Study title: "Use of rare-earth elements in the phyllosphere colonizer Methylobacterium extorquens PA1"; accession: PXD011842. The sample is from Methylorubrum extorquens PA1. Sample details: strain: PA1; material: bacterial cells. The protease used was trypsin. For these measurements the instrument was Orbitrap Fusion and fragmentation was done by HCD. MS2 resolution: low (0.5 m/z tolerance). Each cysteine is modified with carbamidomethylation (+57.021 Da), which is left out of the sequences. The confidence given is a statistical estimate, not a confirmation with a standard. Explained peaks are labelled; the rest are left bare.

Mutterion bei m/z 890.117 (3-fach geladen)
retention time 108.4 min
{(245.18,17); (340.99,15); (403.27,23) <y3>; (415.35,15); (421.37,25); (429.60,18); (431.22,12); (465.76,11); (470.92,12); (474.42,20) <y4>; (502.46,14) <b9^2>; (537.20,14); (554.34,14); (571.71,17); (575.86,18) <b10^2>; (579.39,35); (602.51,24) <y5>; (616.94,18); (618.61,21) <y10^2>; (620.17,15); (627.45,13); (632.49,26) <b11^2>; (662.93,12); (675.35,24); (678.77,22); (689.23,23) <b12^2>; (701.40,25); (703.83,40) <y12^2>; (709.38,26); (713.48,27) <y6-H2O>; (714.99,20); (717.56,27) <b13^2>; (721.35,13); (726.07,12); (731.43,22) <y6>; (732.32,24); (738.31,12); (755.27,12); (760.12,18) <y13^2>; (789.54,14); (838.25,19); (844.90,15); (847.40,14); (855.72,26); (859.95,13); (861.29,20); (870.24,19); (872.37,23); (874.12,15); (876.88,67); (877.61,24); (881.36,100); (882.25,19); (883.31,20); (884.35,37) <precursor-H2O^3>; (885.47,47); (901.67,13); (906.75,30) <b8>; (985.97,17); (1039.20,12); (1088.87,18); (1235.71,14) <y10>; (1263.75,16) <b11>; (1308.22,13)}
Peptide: TRPSPFGYPFLLGFDEIEQALDR
Confidence: 99%
Mods: none
Molecular formula: C124H182N30O36
Intensity explained: 29%
Bonds covered: 10 of 22
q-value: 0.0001
Protein match: Heat-shock protein Hsp20 (BK022_09830, A0A1S1P559)
Organism: Methylorubrum extorquens
Measured neutral mass: 2667.329 Da
Residues the ladder does not order: T1-Y8, F14-I17, L21-R23